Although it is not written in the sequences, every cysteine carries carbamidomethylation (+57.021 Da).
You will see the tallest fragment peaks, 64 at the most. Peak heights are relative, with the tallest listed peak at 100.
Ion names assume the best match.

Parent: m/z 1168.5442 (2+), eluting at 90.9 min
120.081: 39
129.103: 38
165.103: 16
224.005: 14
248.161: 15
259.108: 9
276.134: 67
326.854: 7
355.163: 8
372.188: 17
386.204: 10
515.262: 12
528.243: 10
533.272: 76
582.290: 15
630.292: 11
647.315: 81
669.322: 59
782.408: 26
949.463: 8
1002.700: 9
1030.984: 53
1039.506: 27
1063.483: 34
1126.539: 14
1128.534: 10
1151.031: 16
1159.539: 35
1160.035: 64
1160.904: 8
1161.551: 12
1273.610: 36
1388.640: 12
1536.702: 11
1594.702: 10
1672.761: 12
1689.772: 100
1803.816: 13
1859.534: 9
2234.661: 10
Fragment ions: 248.16 y2 | 582.29 y5 | 669.32 y6 | 782.41 y7 | 1039.51 y10 | 1126.54 y11 | 1273.61 y12 | 1388.64 y13 | 1689.77 y16 | 1803.82 y17 | 1030.98 y19²⁺ | 276.13 b2 | 533.27 b4 | 647.32 b5 | 1063.48 b9 | 129.10 y1-H2O | 1672.76 y16-NH3 | 259.11 b2-NH3 | 515.26 b4-H2O | 630.29 b5-NH3 | 1159.54 prec-H2O²⁺ | 1160.04 prec-NH3²⁺ | 372.19 int(KEN) | 386.20 int(QKE) | 120.08 imm. F
Best hit: FQKENPGFDFSGAEISGNYTK
Confidence in the match: 99%
Modified residues: none
Formula: C105H150N26O35
Monoisotopic mass: 2335.0757 Da
Precursor error: -0.8 ppm
Matched intensity: 85%
Bond coverage: 11 of 20
Protein: NudC domain-containing protein 2 (NUDCD2, Q8WVJ2)
Residues: 127-147

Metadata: Source organism: Homo sapiens. Conditions of this sample: strain: K562; material: cytoplasmic fraction; extract: total protein; method: nanoLC-MS/MS Q Exactive Plus, data-dependent. Cleavage enzyme: trypsin. Ions fragmented via HCD.